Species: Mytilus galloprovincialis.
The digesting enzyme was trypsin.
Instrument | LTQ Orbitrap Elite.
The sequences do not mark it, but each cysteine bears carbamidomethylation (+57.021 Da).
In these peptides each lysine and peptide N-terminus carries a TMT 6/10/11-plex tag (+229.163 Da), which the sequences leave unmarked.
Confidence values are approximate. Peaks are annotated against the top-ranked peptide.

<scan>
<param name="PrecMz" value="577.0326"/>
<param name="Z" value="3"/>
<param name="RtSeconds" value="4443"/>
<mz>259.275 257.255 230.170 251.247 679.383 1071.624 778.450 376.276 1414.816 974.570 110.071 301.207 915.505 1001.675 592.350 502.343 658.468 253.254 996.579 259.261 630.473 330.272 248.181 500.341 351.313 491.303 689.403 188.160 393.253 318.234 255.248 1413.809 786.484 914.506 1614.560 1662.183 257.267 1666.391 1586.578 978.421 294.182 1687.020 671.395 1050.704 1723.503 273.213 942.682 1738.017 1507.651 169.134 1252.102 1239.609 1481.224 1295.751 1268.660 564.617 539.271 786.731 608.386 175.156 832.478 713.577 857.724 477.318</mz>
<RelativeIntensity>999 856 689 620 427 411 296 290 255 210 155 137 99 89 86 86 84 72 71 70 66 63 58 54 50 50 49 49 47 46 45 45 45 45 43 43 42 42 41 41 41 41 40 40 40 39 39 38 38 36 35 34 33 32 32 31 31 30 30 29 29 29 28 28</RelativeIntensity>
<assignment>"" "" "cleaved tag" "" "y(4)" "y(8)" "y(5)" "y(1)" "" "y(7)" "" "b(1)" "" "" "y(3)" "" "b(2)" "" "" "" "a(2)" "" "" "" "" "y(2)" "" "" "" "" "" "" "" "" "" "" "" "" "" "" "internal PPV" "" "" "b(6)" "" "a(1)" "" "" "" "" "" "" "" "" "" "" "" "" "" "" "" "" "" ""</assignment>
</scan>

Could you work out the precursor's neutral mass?
1728.076 Da; that is (m/z − 1.00728) times 3.

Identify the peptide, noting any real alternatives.
AKPPVVSTDK - 99%

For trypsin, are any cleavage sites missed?
It has none.

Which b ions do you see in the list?
b1, b2 and b6.